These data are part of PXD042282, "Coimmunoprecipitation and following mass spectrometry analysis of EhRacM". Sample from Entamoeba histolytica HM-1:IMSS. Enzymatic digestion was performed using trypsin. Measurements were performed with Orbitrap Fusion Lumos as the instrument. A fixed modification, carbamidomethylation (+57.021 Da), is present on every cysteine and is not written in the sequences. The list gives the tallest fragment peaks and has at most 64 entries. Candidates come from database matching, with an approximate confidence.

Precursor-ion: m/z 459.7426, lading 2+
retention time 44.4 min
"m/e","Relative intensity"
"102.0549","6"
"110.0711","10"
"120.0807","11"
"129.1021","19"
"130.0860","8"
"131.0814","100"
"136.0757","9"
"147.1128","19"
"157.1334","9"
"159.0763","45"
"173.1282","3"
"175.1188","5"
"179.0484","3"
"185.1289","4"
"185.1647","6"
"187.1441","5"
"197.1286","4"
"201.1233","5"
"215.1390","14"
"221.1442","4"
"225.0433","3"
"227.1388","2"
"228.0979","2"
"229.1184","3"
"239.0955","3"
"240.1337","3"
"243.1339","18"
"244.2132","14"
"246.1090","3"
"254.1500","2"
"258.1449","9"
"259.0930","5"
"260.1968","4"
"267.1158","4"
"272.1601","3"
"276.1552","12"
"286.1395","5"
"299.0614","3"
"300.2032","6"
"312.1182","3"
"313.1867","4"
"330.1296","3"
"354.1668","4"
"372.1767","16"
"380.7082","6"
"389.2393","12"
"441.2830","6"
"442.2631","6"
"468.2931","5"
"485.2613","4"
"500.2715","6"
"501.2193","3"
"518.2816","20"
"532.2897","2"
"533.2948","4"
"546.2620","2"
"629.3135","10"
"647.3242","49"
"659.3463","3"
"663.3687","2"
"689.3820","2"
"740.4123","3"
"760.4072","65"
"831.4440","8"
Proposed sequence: SALEELEK - almost certain
Modifications: none; Formula: C39H67N9O16; Theoretical neutral mass: 917.4706 Da; Cleavages seen: 7 of 7; From protein: Uncharacterized protein (EHI_083620, C4M946); Position in protein: 969-976
Ions assigned: imm E at 102.0549, y1-H2O at 129.1021, y1-NH3 at 130.0860, a2 at 131.0814, y1 at 147.1128, internal-AL-CO at 157.1334, b2 at 159.0763, internal-AL at 185.1289, internal-LE-CO at 215.1390, internal-LE at 243.1339, b3-H2O at 254.1500, y2-H2O at 258.1449, internal-EE at 259.0930, b3 at 272.1601, y2 at 276.1552, internal-LEE-H2O at 354.1668, internal-LEE at 372.1767, y6²⁺ at 380.7082, y3 at 389.2393, internal-LEEL at 485.2613, y4-H2O at 500.2715, internal-EELE at 501.2193, y4 at 518.2816, y5-H2O at 629.3135, y5 at 647.3242, y6 at 760.4072, y7 at 831.4440